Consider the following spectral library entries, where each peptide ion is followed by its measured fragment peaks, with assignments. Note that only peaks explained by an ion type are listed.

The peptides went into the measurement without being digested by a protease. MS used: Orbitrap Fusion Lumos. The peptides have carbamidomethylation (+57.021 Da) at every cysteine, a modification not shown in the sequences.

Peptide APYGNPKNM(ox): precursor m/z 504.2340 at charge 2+
136.075   17 imm. Y,
141.102   29 a2,
166.053   7 y1,
169.097   21 b2,
221.091   4 internal YG,
226.154   24 internal PK,
233.127   20 internal PY-CO,
261.122   8 internal PY,
263.068   3 y2-NH3,
280.095   13 y2,
318.144   5 internal PYG,
332.159   3 b3,
335.134   2 internal YGN,
340.196   3 internal NPK,
389.181   5 b4,
397.218   2 internal GNPK,
408.188   5 y3,
420.187   3 y7(2+),
432.186   10 internal PYGN,
441.244   5 y4-CH4SO,
487.232   2 y4-H2O,
488.216   3 y4-NH3,
612.308   3 y6-CH4SO,
619.285   11 y5,
657.335   4 internal PYGNPK,
659.280   7 y6-NH3,
676.306   51 y6,
775.370   14 y7-CH4SO,
822.341   5 y7-NH3,
839.369   65 y7,
842.412   2 b8,
872.422   14 y8-CH4SO,
919.395   12 y8-NH3,
936.420   100 y8,
1007.457   19 precursor
Reliability: 99%